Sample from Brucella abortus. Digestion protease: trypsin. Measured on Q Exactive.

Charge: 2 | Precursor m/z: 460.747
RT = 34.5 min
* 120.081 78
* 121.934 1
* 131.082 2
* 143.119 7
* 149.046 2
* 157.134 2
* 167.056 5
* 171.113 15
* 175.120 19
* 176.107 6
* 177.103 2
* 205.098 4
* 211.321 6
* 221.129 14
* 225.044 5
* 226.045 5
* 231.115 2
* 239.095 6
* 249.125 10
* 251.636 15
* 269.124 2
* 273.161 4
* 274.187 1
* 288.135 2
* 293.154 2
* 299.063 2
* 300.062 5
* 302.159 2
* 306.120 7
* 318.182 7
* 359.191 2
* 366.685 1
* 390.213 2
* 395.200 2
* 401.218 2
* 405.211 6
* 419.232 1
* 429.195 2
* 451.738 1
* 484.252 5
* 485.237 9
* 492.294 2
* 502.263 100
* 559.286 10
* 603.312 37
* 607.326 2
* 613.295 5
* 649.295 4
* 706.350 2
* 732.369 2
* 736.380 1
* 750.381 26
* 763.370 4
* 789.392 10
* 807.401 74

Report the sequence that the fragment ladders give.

The precursor sits at m/z 460.747 with charge 2+, so the neutral mass is 919.479 Da.

Beginning at water plus a proton (19.018), read the y ions from the C-terminus:
y1 175.120: +156.102 = R
y3 405.211: +230.091 = a gap that may be E + T, or M + V (this step gives no order)
y4 502.263: +97.052 = P
y5 603.312: +101.049 = T
y6 750.381: +147.069 = F
y7 807.401: +57.020 = G
Last y ion to MH+: 113.09 = L/I

Start at 1.007 (a proton) and follow the b series from the N-terminus:
b2 171.113: +170.106 = a gap that may be A + V, or G + L/I (this step gives no order)
b3 318.182: +147.069 = F
b4 419.232: +101.050 = T

So far the sequence reads LGFTP[230.091 Da]R, with masses in place of the unread parts. Each L may be isoleucine.

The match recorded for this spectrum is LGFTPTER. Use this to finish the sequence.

- TE: calculated 230.090, observed 230.091
Whole peptide: calculated 919.476 Da, measured 919.479.

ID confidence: 99%
Peak labels: 502.263: y4+, 120.081: F immonium, 807.401: y7+, 603.312: y5+, 750.381: y6+, 175.120: y1+, 251.636: y4++, 171.113: b2+, 221.129: FT-CO internal, 789.392: y7-H2O+, 249.125: FT internal, 485.237: y4-NH3+, 143.119: a2+, 318.182: b3+, 405.211: y3+, 484.252: y4-H2O+, 205.098: GF internal, 177.103: GF-CO internal, 732.369: y6-H2O+, 293.154: y5-H2O++, 395.200: y7-H2O++, 302.159: y5++, 401.218: b4-H2O+, 231.115: FT-H2O internal, 419.232: b4+, 451.738: precursor-H2O++, 366.685: y6-H2O++